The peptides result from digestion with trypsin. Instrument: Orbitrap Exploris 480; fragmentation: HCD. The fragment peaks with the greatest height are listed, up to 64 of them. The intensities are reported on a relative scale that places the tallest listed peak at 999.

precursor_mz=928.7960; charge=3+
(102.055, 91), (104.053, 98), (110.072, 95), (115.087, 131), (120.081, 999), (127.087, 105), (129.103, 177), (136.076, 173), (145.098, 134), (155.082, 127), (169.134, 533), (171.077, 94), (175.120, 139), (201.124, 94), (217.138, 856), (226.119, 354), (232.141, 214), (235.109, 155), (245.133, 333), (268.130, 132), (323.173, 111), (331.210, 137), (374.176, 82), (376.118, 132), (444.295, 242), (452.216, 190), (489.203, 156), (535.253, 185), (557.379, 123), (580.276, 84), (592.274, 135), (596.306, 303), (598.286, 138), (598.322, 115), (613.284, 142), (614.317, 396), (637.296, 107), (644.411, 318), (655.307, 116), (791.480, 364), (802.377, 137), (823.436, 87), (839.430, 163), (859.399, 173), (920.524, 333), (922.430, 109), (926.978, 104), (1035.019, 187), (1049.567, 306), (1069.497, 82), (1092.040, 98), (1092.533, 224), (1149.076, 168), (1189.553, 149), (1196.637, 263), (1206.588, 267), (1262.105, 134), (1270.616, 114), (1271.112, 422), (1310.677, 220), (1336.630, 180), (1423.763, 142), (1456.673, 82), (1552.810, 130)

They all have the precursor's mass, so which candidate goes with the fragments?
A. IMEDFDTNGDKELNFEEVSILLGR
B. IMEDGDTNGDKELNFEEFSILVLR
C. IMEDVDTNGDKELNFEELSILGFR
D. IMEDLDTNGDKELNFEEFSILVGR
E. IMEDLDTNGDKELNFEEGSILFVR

D, namely IMEDLDTNGDKELNFEEFSILVGR. How many b and y ions does each candidate match? 6 for A, 5 for B, 5 for C, 19 for D and 14 for E.

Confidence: 90%
Peak assignments:
102.055,immonium E
104.053,immonium M
120.081,immonium F
175.120,y1
201.124,internal-SI
217.138,a2
232.141,y2
235.109,internal-FS
245.133,b2
331.210,y3
374.176,b3
376.118,internal-MED
444.295,y4
489.203,b4
557.379,y5
644.411,y6
791.480,y7
859.399,b15-18^2
920.524,y8
926.978,y16^2
1049.567,y9
1092.040,y19^2
1092.533,y19^2 13C
1196.637,y10
1262.105,y22-17^2
1270.616,y22^2
1310.677,y11
1423.763,y12
1456.673,b13-18
1552.810,y13